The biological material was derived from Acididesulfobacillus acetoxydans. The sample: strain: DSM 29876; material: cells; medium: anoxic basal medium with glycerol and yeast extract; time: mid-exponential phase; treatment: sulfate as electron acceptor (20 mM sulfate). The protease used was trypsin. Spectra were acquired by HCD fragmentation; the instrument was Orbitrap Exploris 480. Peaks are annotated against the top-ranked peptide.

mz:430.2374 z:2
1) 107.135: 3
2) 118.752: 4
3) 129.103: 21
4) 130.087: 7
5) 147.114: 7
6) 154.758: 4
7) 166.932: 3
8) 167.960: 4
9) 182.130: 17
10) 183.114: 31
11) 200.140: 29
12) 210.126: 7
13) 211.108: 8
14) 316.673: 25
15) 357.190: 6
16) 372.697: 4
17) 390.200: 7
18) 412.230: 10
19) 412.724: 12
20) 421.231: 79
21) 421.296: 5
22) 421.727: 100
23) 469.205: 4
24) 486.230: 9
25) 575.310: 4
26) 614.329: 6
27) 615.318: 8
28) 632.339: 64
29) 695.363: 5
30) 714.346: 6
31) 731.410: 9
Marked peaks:
147.114,y1 +K
390.200,y3 +NE
575.310,y5 +GK
632.339,y6 +G
316.673,y6(2+)
731.410,y7 +V
129.103,y1-H2O
130.087,y1-NH3
614.329,y6-H2O
615.318,y6-NH3
210.126,b2-H2O
211.108,b2-NH3
200.140,a2
421.231,prec-H2O(2+)
421.727,prec-NH3(2+)
357.190,internal-GGKN
Peptide: QVGGKNEK
Match probability: 99%
Modified residues: none
Formula: C35H62N12O13
Mass error: +5.0 ppm
Explained intensity: 76%
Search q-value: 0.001
Neutral mass: 858.460 Da
Order not shown by the fragments: G4-K5, N6-E7